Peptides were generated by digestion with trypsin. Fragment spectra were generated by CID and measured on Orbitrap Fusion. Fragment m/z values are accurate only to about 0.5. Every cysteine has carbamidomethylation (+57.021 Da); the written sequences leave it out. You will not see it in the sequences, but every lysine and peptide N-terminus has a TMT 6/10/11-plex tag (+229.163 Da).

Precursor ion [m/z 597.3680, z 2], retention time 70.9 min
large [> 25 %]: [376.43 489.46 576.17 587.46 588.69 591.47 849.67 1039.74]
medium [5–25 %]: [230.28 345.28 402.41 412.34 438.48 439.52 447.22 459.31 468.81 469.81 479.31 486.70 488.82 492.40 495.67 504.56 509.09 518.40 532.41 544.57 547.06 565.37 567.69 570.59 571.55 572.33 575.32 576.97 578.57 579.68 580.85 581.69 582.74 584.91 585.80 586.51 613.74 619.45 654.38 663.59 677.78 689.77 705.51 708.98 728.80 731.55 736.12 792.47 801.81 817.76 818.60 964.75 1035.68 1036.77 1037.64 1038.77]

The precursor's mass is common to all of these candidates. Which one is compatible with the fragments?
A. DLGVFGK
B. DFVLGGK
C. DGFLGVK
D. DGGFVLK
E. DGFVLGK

Option D: DGGFVLK. Series b and y, matched ions: 6 for A, 6 for B, 7 for C, 10 for D and 6 for E.

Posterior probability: 98%
Ions assigned:
588.69	prec-H2O++
376.43	y1
849.67	y6
489.46	y2
705.51	b5
345.28	b1
818.60	b6
571.55	y3-NH3
459.31	b3
570.59	y3-H2O
402.41	b2